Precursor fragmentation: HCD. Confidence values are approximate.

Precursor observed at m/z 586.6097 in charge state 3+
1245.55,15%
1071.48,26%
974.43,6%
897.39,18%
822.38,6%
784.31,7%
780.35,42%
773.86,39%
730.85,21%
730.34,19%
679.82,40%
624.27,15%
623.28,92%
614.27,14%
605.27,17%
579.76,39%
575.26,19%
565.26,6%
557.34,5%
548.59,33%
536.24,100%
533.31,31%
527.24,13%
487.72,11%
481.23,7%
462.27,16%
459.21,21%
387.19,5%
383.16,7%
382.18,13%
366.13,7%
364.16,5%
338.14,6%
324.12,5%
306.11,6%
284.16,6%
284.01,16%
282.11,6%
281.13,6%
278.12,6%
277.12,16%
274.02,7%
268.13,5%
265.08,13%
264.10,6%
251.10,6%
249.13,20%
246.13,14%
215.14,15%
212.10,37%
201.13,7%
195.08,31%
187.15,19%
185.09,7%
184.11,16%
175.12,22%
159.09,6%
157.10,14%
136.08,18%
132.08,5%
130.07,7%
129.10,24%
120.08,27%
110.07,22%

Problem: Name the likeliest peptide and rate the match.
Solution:
1. NPSTISSPGHC[Carbamidomethyl]ASLSRS - good, 90%

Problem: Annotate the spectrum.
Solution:
| m/z | ion |
|---|---|
| 110.07 | immonium H |
| 184.11 | a2 |
| 195.08 | b2-NH3 |
| 212.10 | b2 |
| 281.13 | b3-H2O |
| 282.11 | b3-NH3 |
| 382.18 | y7-NH3(2+) |
| 459.21 | y8(2+) |
| 462.27 | y4 |
| 487.72 | y9(2+) |
| 527.24 | y10-H2O(2+) |
| 536.24 | y10(2+) |
| 548.59 | y16(3+) |
| 579.76 | y11(2+) |
| 605.27 | b12(2+) |
| 614.27 | y12-H2O(2+) |
| 623.28 | y12(2+) |
| 679.82 | y13(2+) |
| 730.34 | y14(2+) |
| 730.85 | y14(2+) iso1 |
| 773.86 | y15(2+) |
| 780.35 | y7 |
| 822.38 | y16(2+) |
| 974.43 | y9 |
| 1071.48 | y10 |
| 1245.55 | y12 |